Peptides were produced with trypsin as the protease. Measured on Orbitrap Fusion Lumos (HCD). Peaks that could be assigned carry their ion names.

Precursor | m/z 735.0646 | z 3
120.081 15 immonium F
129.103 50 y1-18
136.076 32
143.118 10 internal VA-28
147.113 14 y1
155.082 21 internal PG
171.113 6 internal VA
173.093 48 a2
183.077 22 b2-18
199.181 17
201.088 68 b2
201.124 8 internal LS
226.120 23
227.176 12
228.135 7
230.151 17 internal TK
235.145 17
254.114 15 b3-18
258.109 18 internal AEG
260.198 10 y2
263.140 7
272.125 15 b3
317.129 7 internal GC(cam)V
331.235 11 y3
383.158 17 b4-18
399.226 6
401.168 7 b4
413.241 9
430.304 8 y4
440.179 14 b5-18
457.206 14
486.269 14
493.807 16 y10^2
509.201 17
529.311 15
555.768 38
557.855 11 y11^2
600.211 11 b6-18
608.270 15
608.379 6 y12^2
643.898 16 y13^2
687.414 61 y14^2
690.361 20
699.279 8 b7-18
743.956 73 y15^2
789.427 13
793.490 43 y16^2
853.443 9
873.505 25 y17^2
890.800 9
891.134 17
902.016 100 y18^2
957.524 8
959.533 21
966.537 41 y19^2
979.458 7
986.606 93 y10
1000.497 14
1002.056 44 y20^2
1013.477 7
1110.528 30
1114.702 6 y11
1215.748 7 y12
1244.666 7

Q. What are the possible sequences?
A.
* EAAEGC(cam)VLSATKPGFAAIVALK (0.99)

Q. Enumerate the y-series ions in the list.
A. y1, y2, y3, y4, y10, y11, y12, y13, y14, y15, y16, y17, y18, y19 and y20.

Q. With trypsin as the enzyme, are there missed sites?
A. No missed cleavages.